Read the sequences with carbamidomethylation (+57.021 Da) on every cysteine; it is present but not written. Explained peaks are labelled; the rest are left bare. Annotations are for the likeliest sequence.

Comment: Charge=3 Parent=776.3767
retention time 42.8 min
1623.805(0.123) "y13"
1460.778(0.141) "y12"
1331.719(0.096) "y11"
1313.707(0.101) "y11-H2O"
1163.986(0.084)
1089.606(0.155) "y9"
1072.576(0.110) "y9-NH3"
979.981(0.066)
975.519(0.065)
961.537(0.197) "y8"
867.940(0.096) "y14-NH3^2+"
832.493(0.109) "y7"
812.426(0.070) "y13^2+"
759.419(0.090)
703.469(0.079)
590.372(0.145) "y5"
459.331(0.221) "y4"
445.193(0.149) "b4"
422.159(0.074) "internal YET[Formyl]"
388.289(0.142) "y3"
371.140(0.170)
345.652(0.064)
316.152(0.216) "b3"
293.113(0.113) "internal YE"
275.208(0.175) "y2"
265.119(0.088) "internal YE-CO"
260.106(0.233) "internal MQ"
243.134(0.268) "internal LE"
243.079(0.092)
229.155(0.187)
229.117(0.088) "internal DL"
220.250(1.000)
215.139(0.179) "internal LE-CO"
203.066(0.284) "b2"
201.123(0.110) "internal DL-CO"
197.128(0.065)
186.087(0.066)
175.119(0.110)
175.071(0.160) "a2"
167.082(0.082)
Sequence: SDLEMQYET[Formyl]LQEELMALKK
Match probability: 85%
Mods: formylation on T9; Molecular formula: C100H163N23O36S2; Calculated mass: 2326.1073 Da; Mass error: +0.4 ppm; Bond coverage: 13 of 18; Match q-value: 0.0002; Organism: Homo sapiens; Measured neutral mass: 2326.108 Da; Residues the ladder does not order: S1-D2, M5-Q6, T9-L10, E13-L14

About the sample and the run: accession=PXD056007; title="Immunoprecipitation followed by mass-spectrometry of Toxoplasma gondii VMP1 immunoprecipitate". Taxonomy: Toxoplasma gondii RH. Sample details: strain: RH TIR1; material: tachyzoites grown in human foreskin fibroblasts; genotype: parental (RHTIR1); treatment: no auxin (IAA); time: 48 h post-infection; extract: anti-HA immunoprecipitate. Enzymatic digestion was performed using trypsin. Acquisition details: instrument Q Exactive HF, fragmentation HCD.